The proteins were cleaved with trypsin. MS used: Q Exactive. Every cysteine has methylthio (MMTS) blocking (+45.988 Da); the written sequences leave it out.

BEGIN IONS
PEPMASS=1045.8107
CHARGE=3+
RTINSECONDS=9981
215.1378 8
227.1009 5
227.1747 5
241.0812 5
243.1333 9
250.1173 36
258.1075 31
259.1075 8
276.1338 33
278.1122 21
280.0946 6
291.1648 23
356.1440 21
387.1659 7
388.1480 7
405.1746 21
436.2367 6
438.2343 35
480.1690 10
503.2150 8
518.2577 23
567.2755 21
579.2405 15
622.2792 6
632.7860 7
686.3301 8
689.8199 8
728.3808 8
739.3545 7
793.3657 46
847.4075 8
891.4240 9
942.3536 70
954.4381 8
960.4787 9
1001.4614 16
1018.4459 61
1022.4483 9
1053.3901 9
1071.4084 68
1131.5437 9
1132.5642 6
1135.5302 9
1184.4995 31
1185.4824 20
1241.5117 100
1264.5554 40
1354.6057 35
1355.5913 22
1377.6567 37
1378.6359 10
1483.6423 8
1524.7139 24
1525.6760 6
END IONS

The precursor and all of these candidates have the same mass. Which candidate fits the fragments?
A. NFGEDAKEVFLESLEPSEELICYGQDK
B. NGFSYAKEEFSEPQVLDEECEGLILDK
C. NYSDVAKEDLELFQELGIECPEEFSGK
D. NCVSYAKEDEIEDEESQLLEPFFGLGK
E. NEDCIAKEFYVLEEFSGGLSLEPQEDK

Best fit: C

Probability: 0.99
Peak annotations: int. LE-CO = 215.1378 | int. PE = 227.1009 | int. LE = 243.1333 | a2+ = 250.1173 | int. QE = 258.1075 | int. FQ = 276.1338 | b2+ = 278.1122 | y3+ = 291.1648 | int. PEE = 356.1440 | int. FQE-H2O = 387.1659 | int. FQE = 405.1746 | y4+ = 438.2343 | b4+ = 480.1690 | b9-NH3++ = 503.2150 | int. ELFQ = 518.2577 | y5+ = 567.2755 | b5+ = 579.2405 | b11++ = 632.7860 | y7+ = 793.3657 | b15++ = 891.4240 | y8+ = 942.3536 | b9+ = 1022.4483 | y9-H2O+ = 1053.3901 | y9+ = 1071.4084 | b10+ = 1135.5302 | y10+ = 1184.4995 | y11+ = 1241.5117 | b11+ = 1264.5554 | y12+ = 1354.6057 | b12+ = 1377.6567 | y13+ = 1483.6423 | b13+ = 1524.7139